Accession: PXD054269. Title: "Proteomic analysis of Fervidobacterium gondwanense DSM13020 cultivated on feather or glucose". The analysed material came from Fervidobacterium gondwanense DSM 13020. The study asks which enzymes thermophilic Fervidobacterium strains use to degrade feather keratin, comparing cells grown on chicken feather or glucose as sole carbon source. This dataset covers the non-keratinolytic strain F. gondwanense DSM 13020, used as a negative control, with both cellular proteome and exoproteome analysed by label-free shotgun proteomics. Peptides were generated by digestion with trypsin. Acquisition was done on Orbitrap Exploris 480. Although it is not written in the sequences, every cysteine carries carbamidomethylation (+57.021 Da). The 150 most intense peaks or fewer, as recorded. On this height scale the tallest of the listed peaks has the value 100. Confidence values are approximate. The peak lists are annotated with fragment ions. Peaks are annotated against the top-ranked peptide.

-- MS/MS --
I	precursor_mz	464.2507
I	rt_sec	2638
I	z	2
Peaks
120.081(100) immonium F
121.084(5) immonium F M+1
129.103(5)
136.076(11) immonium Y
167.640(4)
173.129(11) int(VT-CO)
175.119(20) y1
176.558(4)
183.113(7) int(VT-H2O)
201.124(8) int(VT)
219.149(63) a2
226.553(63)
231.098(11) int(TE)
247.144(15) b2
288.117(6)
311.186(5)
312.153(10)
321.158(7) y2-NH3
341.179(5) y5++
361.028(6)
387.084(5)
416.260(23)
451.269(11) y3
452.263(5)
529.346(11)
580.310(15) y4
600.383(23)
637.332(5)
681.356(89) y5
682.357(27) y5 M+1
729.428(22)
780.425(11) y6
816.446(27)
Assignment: FVTEIYR
P(correct): 99%
Modified residues: none
Elemental formula: C44H66N10O12
Monoisotopic mass: 926.4862 Da
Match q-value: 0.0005
Protein: Dipeptide epimerase (SAMN02745226_00301, A0A1M7RXP0)
Residues: 201-207
Organism: Fervidobacterium gondwanense
Order not shown by the fragments: I5-Y6